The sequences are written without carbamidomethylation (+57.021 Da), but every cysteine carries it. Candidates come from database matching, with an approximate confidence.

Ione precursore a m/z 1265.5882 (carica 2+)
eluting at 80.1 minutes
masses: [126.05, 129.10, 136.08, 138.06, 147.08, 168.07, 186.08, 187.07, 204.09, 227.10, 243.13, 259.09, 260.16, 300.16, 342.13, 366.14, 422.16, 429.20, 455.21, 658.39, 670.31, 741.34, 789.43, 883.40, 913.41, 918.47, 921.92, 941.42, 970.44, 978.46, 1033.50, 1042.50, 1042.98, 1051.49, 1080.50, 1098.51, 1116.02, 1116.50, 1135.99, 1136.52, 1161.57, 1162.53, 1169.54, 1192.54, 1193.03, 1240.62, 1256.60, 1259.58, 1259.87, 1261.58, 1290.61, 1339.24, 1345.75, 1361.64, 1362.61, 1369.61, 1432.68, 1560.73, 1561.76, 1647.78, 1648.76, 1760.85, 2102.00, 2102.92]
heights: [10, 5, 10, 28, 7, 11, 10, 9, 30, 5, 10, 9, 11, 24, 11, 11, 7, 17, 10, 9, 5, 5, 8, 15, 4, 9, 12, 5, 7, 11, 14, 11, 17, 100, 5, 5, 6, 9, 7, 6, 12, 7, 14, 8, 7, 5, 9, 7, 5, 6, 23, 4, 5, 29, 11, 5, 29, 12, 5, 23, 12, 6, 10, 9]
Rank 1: DALEPEDLSQAAEQDEMRLELQ
Certainty: very high, 99%
Calculated monoisotopic mass: 2529.1541 Da | Error: +3.1 ppm | Bond coverage: 16 of 21 | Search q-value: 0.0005 | Source protein: Somatostatin (SST, P61278) | Residues: 66-87 | Neutral mass: 2529.162 Da | Residues whose order the peaks leave open: D1-A2, P5-D7, R18-E20
Matched peaks: y1+ = 147.08 | b2+ = 187.07 | internal EP = 227.10 | y2-NH3+ = 243.13 | y2+ = 260.16 | b3+ = 300.16 | b4+ = 429.20 | internal PEDL = 455.21 | y5+ = 658.39 | internal PEDLSQ = 670.31 | y6+ = 789.43 | b8+ = 883.40 | y7+ = 918.47 | b9+ = 970.44 | y8+ = 1033.50 | y18-H2O++ = 1042.50 | y18-NH3++ = 1042.98 | y18++ = 1051.49 | b10-H2O+ = 1080.50 | b10+ = 1098.51 | y19++ = 1116.02 | b20++ = 1135.99 | y9+ = 1161.57 | b11+ = 1169.54 | b21++ = 1192.54 | precursor-H2O++ = 1256.60 | y10+ = 1290.61 | y11+ = 1361.64 | b13+ = 1369.61 | y12+ = 1432.68 | y13+ = 1560.73 | y14+ = 1647.78 | y15+ = 1760.85 | y18+ = 2102.00

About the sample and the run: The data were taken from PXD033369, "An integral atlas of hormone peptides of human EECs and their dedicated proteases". Sample: Homo sapiens. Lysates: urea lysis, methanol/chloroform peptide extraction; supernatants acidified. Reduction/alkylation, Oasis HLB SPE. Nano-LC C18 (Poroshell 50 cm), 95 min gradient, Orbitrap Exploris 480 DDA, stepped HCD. The sample: genotype: wild type. Digestion enzyme: none used. The mass spectrometer used for acquisition was Orbitrap Exploris 480.